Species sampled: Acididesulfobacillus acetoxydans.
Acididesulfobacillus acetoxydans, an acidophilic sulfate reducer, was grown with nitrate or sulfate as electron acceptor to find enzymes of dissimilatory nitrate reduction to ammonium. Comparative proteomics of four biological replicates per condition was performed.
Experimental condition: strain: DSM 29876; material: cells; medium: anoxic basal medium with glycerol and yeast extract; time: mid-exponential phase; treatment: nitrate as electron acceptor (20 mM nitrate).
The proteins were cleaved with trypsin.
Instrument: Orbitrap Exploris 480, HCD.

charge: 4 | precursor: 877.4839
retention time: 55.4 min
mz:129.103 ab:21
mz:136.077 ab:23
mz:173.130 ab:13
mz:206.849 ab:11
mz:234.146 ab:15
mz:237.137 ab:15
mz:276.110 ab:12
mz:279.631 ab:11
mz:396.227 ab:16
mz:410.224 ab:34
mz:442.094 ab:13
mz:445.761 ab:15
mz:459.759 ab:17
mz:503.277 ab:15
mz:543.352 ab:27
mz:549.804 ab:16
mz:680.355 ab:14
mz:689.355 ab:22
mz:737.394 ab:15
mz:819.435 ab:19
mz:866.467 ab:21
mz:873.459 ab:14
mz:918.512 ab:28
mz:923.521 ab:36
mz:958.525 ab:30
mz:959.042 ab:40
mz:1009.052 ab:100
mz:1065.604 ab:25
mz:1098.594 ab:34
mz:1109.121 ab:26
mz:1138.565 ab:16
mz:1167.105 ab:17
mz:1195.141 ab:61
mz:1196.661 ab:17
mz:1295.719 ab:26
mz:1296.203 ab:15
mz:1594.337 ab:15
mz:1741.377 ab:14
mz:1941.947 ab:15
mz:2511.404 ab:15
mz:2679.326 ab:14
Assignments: 234.146 -> y2 +SK, 543.352 -> y5 +PVL, 866.467 -> y15++, 958.525 -> y17++ +AL, 1009.052 -> y18++ +T, 1065.604 -> y19++ +I, 1109.121 -> y20++ +S, 1195.141 -> y22++ +GD, 237.137 -> b2 +VH, 819.435 -> b7, 410.224 -> b7++, 918.512 -> b8 +V, 459.759 -> b8++, 503.277 -> b9++ +S, 689.355 -> b13++, 129.103 -> y1-H2O, 680.355 -> b13-H2O++, 737.394 -> b14-NH3++, 136.077 -> imm Y
Sequence: VHKPEEVVSLGDSITALVLRVENEEGYPVLSK
Chance of being right: 90%
Next best: none close
Molecular formula: C156H256N40O51
Calculated mass: 3505.8668 Da
Precursor mass error: +11.3 ppm
Source protein: 4-hydroxy-3-methylbut-2-enyl diphosphate reductase (ispH, A0A8S0WGN4)
Residues: 362-393
Species: Acididesulfobacillus acetoxydans
Neutral mass: 3505.906 Da
Stretches of unproven order: V1-H2, K3-V7, G11-D12, A16-L17, V18-Y27, P28-L30, S31-K32